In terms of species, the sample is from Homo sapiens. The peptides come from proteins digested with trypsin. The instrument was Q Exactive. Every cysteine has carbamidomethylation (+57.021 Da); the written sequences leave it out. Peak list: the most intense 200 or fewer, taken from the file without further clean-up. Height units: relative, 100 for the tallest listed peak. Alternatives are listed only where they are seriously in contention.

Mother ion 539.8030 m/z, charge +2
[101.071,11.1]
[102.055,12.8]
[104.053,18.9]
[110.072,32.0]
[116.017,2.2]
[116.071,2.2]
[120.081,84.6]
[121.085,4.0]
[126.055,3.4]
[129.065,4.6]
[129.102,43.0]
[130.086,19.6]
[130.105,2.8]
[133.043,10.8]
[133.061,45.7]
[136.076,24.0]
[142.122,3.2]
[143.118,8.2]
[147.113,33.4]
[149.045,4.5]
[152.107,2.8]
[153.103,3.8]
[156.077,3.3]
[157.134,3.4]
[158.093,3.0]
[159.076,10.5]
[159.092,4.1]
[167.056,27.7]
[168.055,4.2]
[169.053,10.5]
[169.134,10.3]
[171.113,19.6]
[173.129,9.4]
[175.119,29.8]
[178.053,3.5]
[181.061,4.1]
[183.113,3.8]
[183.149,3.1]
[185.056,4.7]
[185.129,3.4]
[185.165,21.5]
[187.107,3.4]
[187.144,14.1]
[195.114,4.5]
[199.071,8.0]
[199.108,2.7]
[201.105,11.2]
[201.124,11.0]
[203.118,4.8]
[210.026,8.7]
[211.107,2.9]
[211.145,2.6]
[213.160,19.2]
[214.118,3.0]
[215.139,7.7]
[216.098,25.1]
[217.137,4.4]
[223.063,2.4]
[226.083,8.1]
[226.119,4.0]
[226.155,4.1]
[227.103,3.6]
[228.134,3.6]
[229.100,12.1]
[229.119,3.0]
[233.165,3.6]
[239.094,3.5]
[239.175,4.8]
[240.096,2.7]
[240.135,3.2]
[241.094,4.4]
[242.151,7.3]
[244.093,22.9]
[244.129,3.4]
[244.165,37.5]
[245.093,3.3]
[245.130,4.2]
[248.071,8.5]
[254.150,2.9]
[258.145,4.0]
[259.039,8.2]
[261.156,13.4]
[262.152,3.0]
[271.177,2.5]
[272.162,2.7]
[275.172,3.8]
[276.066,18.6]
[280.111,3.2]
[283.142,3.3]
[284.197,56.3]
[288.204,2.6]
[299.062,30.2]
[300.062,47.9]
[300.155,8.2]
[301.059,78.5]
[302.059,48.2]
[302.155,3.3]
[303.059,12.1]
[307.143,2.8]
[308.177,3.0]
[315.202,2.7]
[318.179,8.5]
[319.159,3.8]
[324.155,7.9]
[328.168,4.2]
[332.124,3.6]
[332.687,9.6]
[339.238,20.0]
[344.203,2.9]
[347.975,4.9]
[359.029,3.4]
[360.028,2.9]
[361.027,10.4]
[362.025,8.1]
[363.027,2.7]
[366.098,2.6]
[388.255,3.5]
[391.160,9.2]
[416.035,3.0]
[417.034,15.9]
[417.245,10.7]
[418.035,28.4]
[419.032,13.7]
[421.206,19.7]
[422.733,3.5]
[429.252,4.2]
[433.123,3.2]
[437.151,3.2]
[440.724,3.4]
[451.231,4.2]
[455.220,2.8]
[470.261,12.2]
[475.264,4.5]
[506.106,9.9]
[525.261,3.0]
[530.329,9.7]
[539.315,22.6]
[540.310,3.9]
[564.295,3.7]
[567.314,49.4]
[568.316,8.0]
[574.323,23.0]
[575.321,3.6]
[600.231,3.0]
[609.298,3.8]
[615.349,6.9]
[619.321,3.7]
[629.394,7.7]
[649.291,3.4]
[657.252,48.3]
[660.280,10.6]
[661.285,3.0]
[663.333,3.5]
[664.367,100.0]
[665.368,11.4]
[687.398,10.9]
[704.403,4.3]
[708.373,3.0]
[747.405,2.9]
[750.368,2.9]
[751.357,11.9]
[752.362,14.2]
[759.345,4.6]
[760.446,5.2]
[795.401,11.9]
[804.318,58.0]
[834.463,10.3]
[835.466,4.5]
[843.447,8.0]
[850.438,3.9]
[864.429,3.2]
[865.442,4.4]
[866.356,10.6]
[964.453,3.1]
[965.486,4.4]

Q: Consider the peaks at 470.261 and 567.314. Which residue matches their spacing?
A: Spacing 97.053 -> proline (P), residue mass 97.053.

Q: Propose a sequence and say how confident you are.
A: LGLMPPPEPK (high, 99%)

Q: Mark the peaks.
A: 102.055 [imm E], 104.053 [imm M], 129.102 [y1-H2O], 130.086 [y1-NH3], 130.105 [y1-H2O iso1], 143.118 [a2], 147.113 [y1], 153.103 [b2-H2O], 171.113 [b2], 226.155 [y2-H2O], 244.165 [y2], 284.197 [b3], 302.155 [int(GLM)], 324.155 [int(PPE)], 332.687 [y6(2+)], 421.206 [int(PPPE)], 470.261 [y4], 567.314 [y5], 568.316 [y5 iso1], 664.367 [y6], 665.368 [y6 iso1], 795.401 [y7]

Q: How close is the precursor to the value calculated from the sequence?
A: Theoretical m/z = 539.8019, thus error = +2.0 ppm.